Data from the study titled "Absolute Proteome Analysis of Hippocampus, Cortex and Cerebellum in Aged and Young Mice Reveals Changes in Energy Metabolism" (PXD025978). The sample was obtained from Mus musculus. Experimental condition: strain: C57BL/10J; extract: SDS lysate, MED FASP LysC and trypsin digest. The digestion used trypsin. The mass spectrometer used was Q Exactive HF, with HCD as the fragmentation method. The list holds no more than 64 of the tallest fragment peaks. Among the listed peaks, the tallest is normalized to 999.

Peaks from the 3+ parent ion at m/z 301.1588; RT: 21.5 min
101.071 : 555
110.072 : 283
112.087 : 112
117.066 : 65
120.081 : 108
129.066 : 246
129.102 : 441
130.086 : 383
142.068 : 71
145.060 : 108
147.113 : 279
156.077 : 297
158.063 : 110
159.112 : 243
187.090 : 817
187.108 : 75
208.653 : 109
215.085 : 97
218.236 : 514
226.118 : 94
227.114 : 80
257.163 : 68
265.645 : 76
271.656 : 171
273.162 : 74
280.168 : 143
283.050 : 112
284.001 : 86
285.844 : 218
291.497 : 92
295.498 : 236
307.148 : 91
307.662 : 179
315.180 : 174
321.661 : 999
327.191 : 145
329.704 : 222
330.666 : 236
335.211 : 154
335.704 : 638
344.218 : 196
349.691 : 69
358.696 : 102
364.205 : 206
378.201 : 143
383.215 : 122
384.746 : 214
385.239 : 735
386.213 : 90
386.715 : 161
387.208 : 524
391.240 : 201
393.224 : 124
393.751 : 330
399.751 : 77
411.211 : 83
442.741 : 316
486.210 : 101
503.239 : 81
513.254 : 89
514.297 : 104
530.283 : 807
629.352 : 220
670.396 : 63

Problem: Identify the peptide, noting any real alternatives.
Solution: GAGSVFRAH
Match probability: 99%

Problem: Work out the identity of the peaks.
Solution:
m/z 101.071: a2
m/z 110.072: immonium H
m/z 112.087: immonium R-NH3
m/z 120.081: immonium F
m/z 129.066: b2
m/z 156.077: y1
m/z 227.114: y2
m/z 265.645: y4(2+)
m/z 315.180: y5(2+)
m/z 349.691: y6-H2O(2+)
m/z 358.696: y6(2+)
m/z 378.201: y7-H2O(2+)
m/z 383.215: y3
m/z 387.208: y7(2+)
m/z 513.254: y4-NH3
m/z 530.283: y4
m/z 629.352: y5

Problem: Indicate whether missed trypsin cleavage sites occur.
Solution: Number missed: 1, directly after R7.

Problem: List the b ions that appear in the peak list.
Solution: b2.

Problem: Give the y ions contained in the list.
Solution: y1, y2, y3, y4, y5, y6 and y7.

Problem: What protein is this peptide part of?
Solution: Large ribosomal subunit protein uL2 (Rpl8, P62918), residues 11 to 19.